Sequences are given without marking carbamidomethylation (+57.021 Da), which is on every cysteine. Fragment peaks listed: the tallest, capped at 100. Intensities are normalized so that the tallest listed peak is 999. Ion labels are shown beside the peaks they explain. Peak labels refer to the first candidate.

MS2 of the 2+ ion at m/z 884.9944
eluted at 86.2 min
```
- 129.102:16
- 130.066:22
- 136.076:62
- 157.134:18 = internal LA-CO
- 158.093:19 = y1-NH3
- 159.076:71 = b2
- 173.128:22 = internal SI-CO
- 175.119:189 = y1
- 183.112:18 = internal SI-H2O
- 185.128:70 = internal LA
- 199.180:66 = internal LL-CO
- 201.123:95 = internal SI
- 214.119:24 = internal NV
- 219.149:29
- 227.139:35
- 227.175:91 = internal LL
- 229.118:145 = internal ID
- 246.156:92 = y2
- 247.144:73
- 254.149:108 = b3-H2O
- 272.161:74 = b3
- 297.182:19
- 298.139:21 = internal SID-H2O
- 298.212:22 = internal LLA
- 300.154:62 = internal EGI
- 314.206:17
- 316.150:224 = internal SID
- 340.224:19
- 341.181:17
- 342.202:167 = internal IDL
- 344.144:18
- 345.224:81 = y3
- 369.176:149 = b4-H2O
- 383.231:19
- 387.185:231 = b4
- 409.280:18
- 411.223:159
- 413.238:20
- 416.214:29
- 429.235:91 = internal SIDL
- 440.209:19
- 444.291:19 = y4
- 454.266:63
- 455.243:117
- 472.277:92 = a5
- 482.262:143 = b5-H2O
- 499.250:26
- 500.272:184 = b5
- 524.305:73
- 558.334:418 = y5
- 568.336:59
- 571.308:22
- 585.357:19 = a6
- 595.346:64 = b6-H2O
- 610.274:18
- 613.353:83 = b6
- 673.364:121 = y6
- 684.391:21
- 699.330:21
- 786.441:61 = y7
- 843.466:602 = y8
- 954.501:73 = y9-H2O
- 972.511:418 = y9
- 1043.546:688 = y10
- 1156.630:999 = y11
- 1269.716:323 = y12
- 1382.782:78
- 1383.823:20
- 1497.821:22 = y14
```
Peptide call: ASIDLLLAEGIDNVVAR (99%)
Mods: none; Elemental formula: C77H133N21O26; Mass error: +0.7 ppm; Bonds covered: 15 of 16; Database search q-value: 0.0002; Neutral mass: 1767.974 Da; Residues the ladder does not order: A1-S2

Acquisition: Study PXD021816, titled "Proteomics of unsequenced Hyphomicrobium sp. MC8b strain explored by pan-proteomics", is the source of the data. Organism of origin: Hyphomicrobium sp. MC8b. Differential label-free shotgun proteomics of the unsequenced dichloromethane-degrading bacterium Hyphomicrobium sp. MC8b grown with dichloromethane or methanol as sole carbon source (five biological replicates each in the study), searched against a pan-proteome database of 13 Hyphomicrobium genomes. The aim was to identify proteins needed for dichloromethane degradation, notably the DcmA dehalogenase. Conditions of this sample: strain: MC8b; material: cells; medium: mineral minimal medium; time: exponential phase; genome: PRJEB40967. Proteins were digested with trypsin. For these measurements the instrument was Q Exactive HF.